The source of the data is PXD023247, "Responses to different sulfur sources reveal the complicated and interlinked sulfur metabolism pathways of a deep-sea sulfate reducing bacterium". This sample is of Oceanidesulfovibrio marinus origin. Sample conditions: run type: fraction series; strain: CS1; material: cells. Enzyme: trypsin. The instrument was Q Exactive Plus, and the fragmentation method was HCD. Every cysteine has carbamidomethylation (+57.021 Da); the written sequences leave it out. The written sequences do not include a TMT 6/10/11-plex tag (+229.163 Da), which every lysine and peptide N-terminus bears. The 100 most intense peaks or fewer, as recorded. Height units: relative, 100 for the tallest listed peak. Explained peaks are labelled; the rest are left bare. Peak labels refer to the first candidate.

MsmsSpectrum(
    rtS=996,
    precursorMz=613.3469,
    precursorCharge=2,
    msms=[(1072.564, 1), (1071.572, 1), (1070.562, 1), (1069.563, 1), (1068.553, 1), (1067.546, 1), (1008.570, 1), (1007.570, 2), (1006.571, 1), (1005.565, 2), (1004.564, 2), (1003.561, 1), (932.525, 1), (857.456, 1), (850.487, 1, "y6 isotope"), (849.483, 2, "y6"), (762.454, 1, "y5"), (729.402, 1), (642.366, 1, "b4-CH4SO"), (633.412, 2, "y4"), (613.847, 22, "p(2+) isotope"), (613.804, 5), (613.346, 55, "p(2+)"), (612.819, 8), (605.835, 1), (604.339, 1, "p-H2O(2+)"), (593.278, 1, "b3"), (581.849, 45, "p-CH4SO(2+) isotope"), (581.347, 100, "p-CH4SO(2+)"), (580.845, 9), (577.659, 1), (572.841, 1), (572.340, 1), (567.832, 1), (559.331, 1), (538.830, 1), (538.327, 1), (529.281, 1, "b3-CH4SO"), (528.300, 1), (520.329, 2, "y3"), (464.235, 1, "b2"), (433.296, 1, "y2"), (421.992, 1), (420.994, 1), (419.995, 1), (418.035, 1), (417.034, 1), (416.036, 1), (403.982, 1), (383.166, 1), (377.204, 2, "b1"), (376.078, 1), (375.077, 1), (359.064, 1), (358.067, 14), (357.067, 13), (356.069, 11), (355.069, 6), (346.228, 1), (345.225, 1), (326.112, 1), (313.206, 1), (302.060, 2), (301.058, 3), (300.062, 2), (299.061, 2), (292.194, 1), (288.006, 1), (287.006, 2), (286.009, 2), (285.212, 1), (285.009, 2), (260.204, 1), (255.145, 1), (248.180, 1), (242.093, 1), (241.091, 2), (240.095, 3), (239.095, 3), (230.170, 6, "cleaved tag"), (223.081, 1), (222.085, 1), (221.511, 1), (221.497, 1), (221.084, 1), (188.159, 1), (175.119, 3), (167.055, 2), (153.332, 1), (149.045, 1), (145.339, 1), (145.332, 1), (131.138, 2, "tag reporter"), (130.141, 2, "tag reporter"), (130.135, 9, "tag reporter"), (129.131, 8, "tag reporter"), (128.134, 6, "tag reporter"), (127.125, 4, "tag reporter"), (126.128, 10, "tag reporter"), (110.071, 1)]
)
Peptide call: M[Oxidation]SELSGK (confidence 0.90)
Chemical formula: C46[13C]8H94N10[15N]2O17S
Precursor mass error: +0.2 ppm
Matched intensity: 66%
Bond coverage: 5 of 6
Species: Oceanidesulfovibrio marinus